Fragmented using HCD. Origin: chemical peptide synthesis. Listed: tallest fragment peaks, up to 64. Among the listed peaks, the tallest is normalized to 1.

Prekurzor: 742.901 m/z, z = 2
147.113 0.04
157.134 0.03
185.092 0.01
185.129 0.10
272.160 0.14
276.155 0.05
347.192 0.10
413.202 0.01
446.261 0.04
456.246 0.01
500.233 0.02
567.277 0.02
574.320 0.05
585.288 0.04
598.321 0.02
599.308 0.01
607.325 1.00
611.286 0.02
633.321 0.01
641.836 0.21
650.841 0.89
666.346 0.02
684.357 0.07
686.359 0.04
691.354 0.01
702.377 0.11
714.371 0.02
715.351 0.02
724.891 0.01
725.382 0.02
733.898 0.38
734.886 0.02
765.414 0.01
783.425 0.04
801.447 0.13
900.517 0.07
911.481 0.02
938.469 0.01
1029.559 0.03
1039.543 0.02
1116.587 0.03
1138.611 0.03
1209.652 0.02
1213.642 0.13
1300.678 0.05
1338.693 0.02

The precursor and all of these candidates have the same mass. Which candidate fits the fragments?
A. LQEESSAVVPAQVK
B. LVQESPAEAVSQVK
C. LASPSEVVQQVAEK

Choose C, LASPSEVVQQVAEK.

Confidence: 99%
Assignments: y1 = 147.113; a2 = 157.134; int. SP = 185.092; b2 = 185.129; b3 = 272.160; y2 = 276.155; y3 = 347.192; int. PSEV = 413.202; y4 = 446.261; b5 = 456.246; b6-H2O = 567.277; y5 = 574.320; b6 = 585.288; y11-H2O 2+ = 598.321; y11 2+ = 607.325; y12-H2O 2+ = 641.836; y12 2+ = 650.841; b7-H2O = 666.346; b7 = 684.357; y13 2+ = 686.359; y6 = 702.377; precursor-H2O 2+ = 733.898; b8-H2O = 765.414; b8 = 783.425; y7 = 801.447; y8 = 900.517; b9 = 911.481; y9 = 1029.559; b10 = 1039.543; y10 = 1116.587; b11 = 1138.611; b12 = 1209.652; y11 = 1213.642; y12 = 1300.678; b13 = 1338.693